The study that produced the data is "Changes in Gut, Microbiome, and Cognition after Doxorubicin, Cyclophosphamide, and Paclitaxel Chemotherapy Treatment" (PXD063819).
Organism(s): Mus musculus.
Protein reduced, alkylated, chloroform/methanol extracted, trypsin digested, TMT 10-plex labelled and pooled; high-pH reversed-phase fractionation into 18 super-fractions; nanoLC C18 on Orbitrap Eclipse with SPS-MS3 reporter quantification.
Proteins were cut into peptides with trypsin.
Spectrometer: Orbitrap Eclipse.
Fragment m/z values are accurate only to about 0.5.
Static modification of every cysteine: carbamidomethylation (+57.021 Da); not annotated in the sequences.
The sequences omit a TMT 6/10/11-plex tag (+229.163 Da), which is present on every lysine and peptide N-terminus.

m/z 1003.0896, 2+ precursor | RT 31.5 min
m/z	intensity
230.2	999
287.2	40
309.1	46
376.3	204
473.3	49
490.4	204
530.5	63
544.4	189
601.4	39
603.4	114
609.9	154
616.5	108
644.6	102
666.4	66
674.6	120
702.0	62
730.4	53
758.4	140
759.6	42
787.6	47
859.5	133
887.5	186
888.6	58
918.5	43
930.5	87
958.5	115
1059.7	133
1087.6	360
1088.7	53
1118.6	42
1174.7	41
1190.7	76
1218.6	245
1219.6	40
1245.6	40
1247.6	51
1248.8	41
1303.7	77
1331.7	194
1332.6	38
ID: GKNEAEMLAINK
ID confidence: very high
Other candidates: none close
Modified residues: only the fixed ones
Elemental formula: C79[13C]12H156N19[15N]3O25S
Mass error: +0.0 ppm
Explained intensity: 75%
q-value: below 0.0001
Source protein: Pyrethroid hydrolase Ces2e (Ces2e, Q8BK48)
Residues: 294-305
Species: Mus musculus
Neutral mass: 2004.165 Da
Residues the ladder does not order: none
What each peak is: 1087.6 b6; 1218.6 b7; 490.4 y2; 376.3 y1; 1331.7 b8; 544.4 b6^2+; 887.5 b4; 609.9 b7^2+; 758.4 b3; 859.5 a4; 1059.7 a6; 674.6 y4; 958.5 b5; 603.4 y3; 616.5 a2; 644.6 b2; 930.5 a5; 1303.7 a8; 1190.7 a7; 666.4 b8^2+; 702.0 b9^2+; 888.6 b4 M+1; 1088.7 b6 M+1; 730.4 a3; 1247.6 y9; 473.3 y2-NH3; 787.6 y5; 918.5 y6; 1118.6 y8; 759.6 b3 M+1; 1248.8 y9 M+1; 287.2 b1; 1219.6 b7 M+1; 1332.6 b8 M+1